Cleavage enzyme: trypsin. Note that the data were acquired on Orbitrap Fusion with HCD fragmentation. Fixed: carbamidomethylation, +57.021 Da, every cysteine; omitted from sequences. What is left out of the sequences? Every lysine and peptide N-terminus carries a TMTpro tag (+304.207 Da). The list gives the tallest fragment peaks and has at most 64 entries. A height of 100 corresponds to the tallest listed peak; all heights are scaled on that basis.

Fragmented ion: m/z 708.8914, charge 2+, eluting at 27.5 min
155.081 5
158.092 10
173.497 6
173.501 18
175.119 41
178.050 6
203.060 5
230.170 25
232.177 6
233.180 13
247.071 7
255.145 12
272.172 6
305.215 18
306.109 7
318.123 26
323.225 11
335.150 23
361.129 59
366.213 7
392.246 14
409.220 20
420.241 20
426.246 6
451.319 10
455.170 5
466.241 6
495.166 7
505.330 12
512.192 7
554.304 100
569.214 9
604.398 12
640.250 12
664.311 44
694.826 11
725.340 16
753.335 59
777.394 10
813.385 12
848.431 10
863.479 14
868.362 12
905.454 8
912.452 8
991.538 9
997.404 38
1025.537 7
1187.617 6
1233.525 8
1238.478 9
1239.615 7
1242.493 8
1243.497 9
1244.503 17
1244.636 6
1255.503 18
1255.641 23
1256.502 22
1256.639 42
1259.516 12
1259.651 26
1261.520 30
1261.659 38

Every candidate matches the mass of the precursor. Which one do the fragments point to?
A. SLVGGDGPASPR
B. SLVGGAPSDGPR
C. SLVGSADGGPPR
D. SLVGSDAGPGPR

D. Count of matched b and y ions: 8 for A, 8 for B, 10 for C and 12 for D.

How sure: almost certain, 99%
Annotation: y6 at 554.304; y1 at 175.119; y4-17 at 409.220; whole tag at 305.215; b1 at 392.246; b6 at 863.479; b2 at 505.330; y9 at 813.385; y2-17 at 255.145; b3 at 604.398; y1-17 at 158.092; b8 at 991.538; y10 at 912.452; y11 at 1025.537; y2 at 272.172; y5-17 at 466.241; y4 at 426.246